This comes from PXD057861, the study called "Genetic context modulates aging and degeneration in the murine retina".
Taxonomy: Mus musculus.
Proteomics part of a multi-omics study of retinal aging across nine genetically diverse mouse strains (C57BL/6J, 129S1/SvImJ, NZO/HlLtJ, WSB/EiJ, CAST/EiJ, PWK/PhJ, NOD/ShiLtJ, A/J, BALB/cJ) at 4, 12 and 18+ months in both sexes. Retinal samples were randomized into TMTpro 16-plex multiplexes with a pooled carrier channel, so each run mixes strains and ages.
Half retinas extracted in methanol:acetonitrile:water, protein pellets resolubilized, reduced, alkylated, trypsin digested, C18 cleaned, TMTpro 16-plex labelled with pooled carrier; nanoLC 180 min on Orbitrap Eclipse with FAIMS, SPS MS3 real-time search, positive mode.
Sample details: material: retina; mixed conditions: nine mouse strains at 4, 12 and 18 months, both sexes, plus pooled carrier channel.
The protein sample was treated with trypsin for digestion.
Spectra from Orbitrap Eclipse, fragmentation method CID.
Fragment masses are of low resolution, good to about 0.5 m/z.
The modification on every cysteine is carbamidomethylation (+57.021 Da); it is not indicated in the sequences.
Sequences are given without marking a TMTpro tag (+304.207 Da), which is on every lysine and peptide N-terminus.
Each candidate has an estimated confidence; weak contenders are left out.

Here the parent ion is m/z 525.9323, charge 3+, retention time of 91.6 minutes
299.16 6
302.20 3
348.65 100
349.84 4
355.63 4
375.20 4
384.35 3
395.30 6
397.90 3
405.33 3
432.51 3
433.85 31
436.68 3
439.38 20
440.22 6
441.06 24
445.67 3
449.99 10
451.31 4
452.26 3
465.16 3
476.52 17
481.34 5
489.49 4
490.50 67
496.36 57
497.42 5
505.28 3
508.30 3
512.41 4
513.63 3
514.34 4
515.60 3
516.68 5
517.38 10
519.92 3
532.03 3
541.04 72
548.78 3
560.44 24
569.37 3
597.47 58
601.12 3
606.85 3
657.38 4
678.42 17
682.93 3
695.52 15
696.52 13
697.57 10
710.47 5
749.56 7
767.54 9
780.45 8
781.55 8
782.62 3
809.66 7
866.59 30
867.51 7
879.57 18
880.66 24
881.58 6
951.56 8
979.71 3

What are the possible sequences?
MLEMGITGPEGH - 99%

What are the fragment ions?
384.35 y8++; 433.85 b5++; 439.38 y4+; 440.22 y4+ iso1; 441.06 y9-H2O++; 449.99 y9++; 490.50 b6++; 496.36 y5+; 497.42 y5+ iso1; 514.34 y10++; 541.04 b7++; 560.44 b8-H2O++; 597.47 y6+; 678.42 b3+; 710.47 y7+; 767.54 y8+; 781.55 a4+; 809.66 b4+; 866.59 b5+; 867.51 b5+ iso1; 979.71 b6+